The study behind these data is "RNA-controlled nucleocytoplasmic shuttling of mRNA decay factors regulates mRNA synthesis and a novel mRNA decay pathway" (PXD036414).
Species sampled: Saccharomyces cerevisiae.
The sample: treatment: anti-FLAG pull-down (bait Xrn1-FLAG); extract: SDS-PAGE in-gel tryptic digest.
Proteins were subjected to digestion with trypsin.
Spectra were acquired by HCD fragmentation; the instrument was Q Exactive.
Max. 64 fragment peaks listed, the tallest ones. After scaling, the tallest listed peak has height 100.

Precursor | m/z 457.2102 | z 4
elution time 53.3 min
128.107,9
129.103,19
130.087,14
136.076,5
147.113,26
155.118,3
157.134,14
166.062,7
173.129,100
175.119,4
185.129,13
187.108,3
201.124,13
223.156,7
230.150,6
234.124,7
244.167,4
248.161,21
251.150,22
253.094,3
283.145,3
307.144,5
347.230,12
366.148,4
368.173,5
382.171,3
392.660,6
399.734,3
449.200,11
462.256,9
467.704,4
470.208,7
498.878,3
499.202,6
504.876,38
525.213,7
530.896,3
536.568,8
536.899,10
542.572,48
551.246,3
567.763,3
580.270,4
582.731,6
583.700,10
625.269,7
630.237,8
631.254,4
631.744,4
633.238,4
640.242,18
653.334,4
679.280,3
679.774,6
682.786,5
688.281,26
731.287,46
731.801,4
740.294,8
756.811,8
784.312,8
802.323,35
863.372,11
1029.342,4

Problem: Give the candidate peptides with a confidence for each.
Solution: SILHNC(cam)THGNDDDVTK - 99%

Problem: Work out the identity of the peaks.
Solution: y1-H2O = 129.103, y1-NH3 = 130.087, y1 = 147.113, a2 = 173.129, b2 = 201.124, internal-LH-CO = 223.156, y2-H2O = 230.150, y2 = 248.161, internal-LH = 251.150, y3 = 347.230, y4 = 462.256, y13³⁺ = 504.876, y14³⁺ = 542.572, y10²⁺ = 551.246, b10²⁺ = 567.763, y15³⁺ = 580.270, b11²⁺ = 625.269, y11²⁺ = 631.254, y12-H2O²⁺ = 679.280, y12-NH3²⁺ = 679.774, b12²⁺ = 682.786, y12²⁺ = 688.281, b13²⁺ = 740.294, y13²⁺ = 756.811, y8 = 863.372

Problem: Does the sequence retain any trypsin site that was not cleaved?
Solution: The peptide contains none.